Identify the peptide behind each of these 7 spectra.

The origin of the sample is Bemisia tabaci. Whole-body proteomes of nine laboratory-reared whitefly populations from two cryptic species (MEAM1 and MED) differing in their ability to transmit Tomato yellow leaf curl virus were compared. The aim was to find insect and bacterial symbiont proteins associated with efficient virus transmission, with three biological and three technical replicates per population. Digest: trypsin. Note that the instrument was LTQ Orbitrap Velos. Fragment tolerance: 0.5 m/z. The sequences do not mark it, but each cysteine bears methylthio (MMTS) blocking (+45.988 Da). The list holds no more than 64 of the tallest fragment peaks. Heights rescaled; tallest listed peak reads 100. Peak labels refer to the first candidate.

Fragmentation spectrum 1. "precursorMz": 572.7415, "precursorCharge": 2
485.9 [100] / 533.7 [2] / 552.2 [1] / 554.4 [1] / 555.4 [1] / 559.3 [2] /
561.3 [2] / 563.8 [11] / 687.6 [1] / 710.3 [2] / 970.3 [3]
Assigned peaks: y_8^2 (485.9), prec-H2O^2 (563.8), y_6 (710.3)
Peptide matches:
1) SSPYCTDVAR | 0.90

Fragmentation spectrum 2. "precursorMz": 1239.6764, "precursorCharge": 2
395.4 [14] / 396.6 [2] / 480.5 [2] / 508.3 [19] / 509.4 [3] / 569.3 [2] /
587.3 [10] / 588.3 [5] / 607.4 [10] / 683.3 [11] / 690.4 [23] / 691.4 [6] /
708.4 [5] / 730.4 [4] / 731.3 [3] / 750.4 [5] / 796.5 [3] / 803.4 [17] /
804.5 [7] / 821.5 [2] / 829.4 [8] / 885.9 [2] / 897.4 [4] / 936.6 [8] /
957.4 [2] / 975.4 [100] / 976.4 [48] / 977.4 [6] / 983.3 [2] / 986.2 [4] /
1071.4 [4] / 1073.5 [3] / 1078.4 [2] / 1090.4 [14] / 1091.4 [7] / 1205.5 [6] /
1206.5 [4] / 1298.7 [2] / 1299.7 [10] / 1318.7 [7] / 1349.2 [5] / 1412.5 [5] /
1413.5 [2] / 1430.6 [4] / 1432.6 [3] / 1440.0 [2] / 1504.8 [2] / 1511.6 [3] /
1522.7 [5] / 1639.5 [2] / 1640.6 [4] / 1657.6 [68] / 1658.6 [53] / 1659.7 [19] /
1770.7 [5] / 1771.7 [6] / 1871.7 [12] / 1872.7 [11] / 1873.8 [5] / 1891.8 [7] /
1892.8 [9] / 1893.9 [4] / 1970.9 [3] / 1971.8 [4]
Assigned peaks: b_4 (395.4), b_4 isotope (396.6), b_5 (508.3), b_5 isotope (509.4), y_5-H2O (569.3), y_5 (587.3), y_5 isotope (588.3), b_6 (607.4), b_7-H2O (690.4), b_7 (708.4), y_6 (750.4), b_8-H2O (803.4), b_8 (821.5), y_14^2 (829.4), y_15^2 (885.9), y_16^2 (936.6), y_8-H2O (957.4), y_8 (975.4), y_8 isotope (976.4), y_9-NH3 (1073.5), y_9 (1090.4), y_9 isotope (1091.4), y_10 (1205.5), y_10 isotope (1206.5), y_11 (1318.7), y_14-NH3 (1640.6), y_14 (1657.6), y_14 isotope (1658.6), y_15 (1770.7), y_15 isotope (1771.7), y_16 (1871.7), y_16 isotope (1872.7), b_17 (1891.8), b_17 isotope (1892.8)
Peptide matches:
1) (-17.03)-QVLALVTLPELLDDPKYPEDVK | 0.99

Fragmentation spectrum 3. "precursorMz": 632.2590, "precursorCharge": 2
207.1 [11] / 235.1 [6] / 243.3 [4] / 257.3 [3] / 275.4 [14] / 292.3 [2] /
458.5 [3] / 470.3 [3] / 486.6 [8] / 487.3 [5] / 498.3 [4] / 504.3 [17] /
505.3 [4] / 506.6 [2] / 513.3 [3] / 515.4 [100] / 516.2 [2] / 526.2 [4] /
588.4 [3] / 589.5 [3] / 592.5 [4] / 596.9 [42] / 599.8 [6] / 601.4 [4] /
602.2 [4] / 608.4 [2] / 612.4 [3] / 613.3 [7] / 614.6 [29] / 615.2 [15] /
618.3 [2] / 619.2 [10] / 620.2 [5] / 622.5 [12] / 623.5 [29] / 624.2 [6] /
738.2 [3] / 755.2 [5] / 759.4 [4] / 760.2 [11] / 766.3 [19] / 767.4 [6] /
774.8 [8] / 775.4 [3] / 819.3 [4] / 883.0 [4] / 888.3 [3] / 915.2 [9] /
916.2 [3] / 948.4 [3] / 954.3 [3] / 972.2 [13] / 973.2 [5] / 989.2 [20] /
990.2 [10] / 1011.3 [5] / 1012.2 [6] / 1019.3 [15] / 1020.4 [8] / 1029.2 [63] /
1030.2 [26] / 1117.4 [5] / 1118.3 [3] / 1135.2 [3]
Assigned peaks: a_2 (207.1), b_2 (235.1), y_2 (275.4), b_3 (292.3), b_5 (498.3), y_4 (504.3), y_4 isotope (505.3), y_9^2 (515.4), y_10^2 (596.9), y_5-H2O (601.4), y_5 (619.2), y_5 isotope (620.2), prec-H2O^2 (623.5), b_7 (760.2), y_6 (766.3), y_6 isotope (767.4), y_7 (915.2), y_7 isotope (916.2), y_8-H2O (954.3), y_8 or b_9-NH3 (972.2), b_9 (989.2), b_9 isotope (990.2), y_9-H2O (1011.3), y_9 (1029.2), y_9 isotope (1030.2), b_10 (1117.4), b_10 isotope (1118.3)
Peptide matches:
1) AYGGCFDNDKK | 0.99

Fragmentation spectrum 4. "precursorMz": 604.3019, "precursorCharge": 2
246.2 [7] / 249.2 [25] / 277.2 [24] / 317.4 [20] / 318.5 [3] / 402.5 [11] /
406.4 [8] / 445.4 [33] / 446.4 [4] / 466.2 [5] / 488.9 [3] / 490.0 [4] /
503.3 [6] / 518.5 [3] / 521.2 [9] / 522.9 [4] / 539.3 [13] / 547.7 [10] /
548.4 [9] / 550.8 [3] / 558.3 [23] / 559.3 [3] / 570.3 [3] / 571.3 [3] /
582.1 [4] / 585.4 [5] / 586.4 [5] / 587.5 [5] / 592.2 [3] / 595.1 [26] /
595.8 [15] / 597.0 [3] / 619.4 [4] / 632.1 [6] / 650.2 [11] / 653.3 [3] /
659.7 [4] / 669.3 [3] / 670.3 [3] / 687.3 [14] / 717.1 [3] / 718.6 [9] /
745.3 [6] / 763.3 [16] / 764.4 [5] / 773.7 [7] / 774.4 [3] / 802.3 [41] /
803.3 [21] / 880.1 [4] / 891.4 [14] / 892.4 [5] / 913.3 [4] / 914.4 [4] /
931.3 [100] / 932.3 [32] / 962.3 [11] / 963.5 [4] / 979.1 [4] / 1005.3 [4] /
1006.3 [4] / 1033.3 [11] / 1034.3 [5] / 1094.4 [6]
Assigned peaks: y_2 (246.2), a_2 (249.2), b_2 (277.2), y_4 (445.4), y_4 isotope (446.4), y_8^2 (466.2), b_4 (521.2), y_9^2 (547.7), y_5 (558.3), y_5 isotope (559.3), prec-H2O^2 (595.1), b_5 (650.2), y_6-H2O (669.3), y_6 (687.3), b_6-H2O (745.3), b_6 (763.3), b_6 isotope (764.4), y_7 (802.3), y_7 isotope (803.3), b_7 (891.4), b_7 isotope (892.4), y_8-H2O (913.3), y_8 (931.3), y_8 isotope (932.3), b_8 (962.3), b_8 isotope (963.5), b_9 (1033.3), b_9 isotope (1034.3)
Peptide matches:
1) LYEDELQAAR | 0.99

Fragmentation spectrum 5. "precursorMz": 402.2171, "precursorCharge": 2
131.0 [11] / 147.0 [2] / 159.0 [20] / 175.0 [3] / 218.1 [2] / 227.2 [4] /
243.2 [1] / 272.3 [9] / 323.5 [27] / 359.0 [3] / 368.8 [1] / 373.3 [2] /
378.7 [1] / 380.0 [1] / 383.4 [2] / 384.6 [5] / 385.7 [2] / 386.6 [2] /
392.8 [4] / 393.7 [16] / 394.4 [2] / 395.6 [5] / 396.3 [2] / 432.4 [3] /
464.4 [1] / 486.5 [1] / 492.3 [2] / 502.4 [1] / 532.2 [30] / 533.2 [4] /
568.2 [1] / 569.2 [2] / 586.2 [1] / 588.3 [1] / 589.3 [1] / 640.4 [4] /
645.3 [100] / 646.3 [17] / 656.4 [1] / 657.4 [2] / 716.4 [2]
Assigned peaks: a_2 (131.0), y_1 (147.0), b_2 (159.0), y_2 (218.1), b_3 (272.3), y_6^2 (323.5), y_5 (532.2), y_5 isotope (533.2), b_7-NH3 (640.4), y_6 (645.3), y_6 isotope (646.3)
Peptide matches:
1) SALENAAK | 0.99

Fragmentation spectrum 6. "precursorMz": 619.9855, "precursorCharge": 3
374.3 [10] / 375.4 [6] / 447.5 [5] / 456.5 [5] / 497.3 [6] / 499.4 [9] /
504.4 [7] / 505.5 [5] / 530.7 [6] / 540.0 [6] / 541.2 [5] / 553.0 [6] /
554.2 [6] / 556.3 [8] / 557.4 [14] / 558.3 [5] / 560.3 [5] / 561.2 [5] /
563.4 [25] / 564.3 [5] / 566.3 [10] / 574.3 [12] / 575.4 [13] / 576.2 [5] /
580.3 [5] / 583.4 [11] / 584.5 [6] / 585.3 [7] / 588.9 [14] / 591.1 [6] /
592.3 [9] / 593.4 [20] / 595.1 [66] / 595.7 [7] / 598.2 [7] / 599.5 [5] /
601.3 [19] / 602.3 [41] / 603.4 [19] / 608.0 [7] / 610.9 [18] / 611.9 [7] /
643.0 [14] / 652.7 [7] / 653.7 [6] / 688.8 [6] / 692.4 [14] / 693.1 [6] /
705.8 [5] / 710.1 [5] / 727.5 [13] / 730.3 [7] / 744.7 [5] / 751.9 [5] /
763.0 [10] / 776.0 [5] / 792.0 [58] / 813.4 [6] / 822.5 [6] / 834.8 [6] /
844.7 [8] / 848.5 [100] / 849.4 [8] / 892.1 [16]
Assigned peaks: y_6-H2O (556.3), y_6 (574.3), b_6 (585.3), b_12^2 (593.4), b_13^2 (643.0), b_14^2 (692.4), y_8-NH3 (727.5), b_16^2 (792.0), b_8 (813.4), b_17^2 (848.5), b_18^2 (892.1)
Peptide matches:
1) AEAAIEVETAEAVVQAISG | 0.90

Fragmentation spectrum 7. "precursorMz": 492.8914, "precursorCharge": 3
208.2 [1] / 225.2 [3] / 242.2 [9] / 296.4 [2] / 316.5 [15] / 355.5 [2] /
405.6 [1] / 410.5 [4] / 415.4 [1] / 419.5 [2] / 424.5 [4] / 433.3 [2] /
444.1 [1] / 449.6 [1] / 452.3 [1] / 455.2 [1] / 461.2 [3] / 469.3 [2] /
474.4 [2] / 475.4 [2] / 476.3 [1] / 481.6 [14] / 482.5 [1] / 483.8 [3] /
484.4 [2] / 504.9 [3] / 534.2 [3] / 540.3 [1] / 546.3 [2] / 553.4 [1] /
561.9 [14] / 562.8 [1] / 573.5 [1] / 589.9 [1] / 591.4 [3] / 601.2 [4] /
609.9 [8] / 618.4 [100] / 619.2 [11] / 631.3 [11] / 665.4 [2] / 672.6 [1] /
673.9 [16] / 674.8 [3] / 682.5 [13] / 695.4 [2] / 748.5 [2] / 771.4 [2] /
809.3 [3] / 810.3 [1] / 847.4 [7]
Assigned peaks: b_2-NH3 (225.2), b_2 (242.2), y_3 (433.3), y_8^2 (504.9), y_4 (546.3), y_9^2 (561.9), b_10^2 (591.4), y_10^2 (618.4), y_11^2 (682.5), y_6 (809.3), y_6 isotope (810.3)
Peptide matches:
1) LQINAQNCIHCK | 0.99